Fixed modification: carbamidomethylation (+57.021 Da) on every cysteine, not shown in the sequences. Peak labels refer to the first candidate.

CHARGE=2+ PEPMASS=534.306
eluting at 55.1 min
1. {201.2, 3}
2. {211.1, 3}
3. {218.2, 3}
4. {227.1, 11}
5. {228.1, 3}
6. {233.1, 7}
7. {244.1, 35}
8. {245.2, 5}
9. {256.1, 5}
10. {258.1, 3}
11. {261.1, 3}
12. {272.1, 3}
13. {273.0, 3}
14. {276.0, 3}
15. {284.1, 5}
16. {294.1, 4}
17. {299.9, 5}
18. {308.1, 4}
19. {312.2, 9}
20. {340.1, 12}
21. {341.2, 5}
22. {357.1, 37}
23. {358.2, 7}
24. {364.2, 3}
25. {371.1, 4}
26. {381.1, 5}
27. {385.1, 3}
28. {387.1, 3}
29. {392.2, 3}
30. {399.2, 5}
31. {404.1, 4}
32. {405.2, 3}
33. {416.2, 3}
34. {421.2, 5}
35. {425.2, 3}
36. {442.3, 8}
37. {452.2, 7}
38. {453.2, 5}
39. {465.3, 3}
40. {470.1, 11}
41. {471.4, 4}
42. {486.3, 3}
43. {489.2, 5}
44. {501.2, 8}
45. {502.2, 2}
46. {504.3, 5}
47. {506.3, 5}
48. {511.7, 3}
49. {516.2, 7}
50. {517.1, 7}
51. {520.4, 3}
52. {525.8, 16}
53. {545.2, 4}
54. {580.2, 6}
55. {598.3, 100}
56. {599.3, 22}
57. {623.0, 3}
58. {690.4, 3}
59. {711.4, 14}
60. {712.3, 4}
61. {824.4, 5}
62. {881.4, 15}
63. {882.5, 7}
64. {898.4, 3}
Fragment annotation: 218.2 = y2 +AK, 404.1 = y3 +W, 501.2 = y4 +P, 598.3 = y5 +P, 711.4 = y6 +I, 824.4 = y7 +L, 881.4 = y8 +G, 244.1 = b2 +WG, 357.1 = b3 +L, 470.1 = b4 +I, 387.1 = y3-NH3, 340.1 = b3-NH3, 452.2 = b4-H2O, 442.3 = a4, 358.2 = b3 isotope, 502.2 = y4 isotope, 599.3 = y5 isotope, 712.3 = y6 isotope, 882.5 = y8 isotope
Proposed sequence: WGLIPPWAK
Conf.: 99%
Runners-up: none
Modifications: none
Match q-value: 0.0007
Precursor neutral mass: 1066.597 Da
Stretches of unproven order: A8-K9

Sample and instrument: Organism of origin: Bacillus subtilis subsp. subtilis NCIB 3610 = ATCC 6051 = DSM 10. Conditions of this sample: strain: NCIB 3610; material: pellicle biofilm cells; time: 28 h. Proteins were subjected to digestion with trypsin. How were the ions fragmented? By HCD. Fragments were measured at unit resolution, so match them within 0.5 m/z.